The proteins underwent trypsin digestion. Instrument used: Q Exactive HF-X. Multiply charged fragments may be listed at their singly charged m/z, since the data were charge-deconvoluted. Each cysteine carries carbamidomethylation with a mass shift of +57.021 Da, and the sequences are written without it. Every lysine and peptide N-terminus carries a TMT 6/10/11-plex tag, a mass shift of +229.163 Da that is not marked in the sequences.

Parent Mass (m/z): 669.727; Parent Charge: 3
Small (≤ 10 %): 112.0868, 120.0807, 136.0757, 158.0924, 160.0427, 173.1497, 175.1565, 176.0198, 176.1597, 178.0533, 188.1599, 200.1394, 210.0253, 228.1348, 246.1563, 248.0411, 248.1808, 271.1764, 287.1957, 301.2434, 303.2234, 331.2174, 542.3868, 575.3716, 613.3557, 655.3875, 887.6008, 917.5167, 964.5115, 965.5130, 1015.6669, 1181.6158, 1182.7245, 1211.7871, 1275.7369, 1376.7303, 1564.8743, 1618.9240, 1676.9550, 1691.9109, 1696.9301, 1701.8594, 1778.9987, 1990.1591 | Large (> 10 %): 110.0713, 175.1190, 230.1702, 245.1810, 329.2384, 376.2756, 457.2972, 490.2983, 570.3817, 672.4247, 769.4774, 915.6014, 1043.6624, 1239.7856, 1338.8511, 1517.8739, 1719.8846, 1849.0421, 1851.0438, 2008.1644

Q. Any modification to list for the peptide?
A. Modifications to report: none.

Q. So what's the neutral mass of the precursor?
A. 2006.159 Da. Working: subtract the proton mass 1.00728 from the m/z, then multiply by 3.

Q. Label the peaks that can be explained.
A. 112.09 immonium R-NH3, 136.08 immonium Y, 158.09 y1-NH3, 175.12 y1, 228.13 int. LGG, 230.17 cleaved tag, 271.18 y2-NH3, 303.22 a1, 331.22 b1, 490.30 y4, 915.60 b5, 964.51 y8, 1015.67 a6, 1043.66 b6, 1211.79 a8, 1239.79 b8, 1517.87 b10, 1618.92 b11, 1676.96 y13

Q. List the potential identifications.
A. TLGGKQPVYDTTIR
Confidence in the match: confident

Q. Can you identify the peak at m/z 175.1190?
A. The annotation at m/z 175.1190 is y1, which stands for the last residue (R), charge 1+.